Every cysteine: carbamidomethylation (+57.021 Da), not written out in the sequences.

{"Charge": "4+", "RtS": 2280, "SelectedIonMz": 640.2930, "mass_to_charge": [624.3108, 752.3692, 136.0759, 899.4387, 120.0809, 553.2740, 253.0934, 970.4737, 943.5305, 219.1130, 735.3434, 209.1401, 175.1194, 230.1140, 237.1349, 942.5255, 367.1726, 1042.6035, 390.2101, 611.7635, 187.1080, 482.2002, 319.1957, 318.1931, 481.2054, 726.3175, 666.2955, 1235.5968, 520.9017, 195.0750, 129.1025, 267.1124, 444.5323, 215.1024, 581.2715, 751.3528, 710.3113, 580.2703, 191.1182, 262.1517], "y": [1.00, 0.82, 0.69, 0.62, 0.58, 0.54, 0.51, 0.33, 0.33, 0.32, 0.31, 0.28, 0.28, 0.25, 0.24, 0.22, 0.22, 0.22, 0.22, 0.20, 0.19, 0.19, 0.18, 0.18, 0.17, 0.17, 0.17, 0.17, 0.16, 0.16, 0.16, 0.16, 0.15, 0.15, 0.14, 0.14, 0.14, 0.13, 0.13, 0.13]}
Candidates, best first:
1. TQHDVEVM(ox)THEAGHAFQAYQSR: 99%
Modified residues: oxidation on M8 | Monoisotopic mass: 2557.1404 Da | Precursor error: +1.0 ppm | Share of listed intensity explained: 74% | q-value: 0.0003 | From protein: Oligoendopeptidase F, putative (TDE_2738, Q73J38) | Taxon: Treponema denticola | Precursor neutral mass: 2557.143 Da
Matched peaks: {"y5": 624.3108, "y6": 752.3692, "immonium Y": 136.0759, "y7": 899.4387, "immonium F": 120.0809, "y4": 553.2740, "int HD": 253.0934, "y8": 970.4737, "int AF": 219.1130, "y6-NH3": 735.3434, "y1": 175.1194, "b2": 230.1140, "b3": 367.1726, "y3": 390.2101, "int DV-CO": 187.1080, "b4": 482.2002, "int HDVE": 481.2054, "b13 2+": 726.3175, "y11": 1235.5968, "int DV": 215.1024, "b5": 581.2715, "y13 2+": 751.3528, "b6": 710.3113, "int AF-CO": 191.1182, "y2": 262.1517}

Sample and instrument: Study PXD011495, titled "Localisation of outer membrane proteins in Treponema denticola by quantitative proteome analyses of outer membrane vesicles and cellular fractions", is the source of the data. Species sampled: Treponema denticola ATCC 35405. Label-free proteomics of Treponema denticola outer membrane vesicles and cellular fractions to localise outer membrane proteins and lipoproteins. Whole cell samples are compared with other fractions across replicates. The sample: strain: ATCC 35405. Proteolysis was carried out with trypsin. The measurements used Q Exactive as the mass spectrometer and HCD for fragmentation.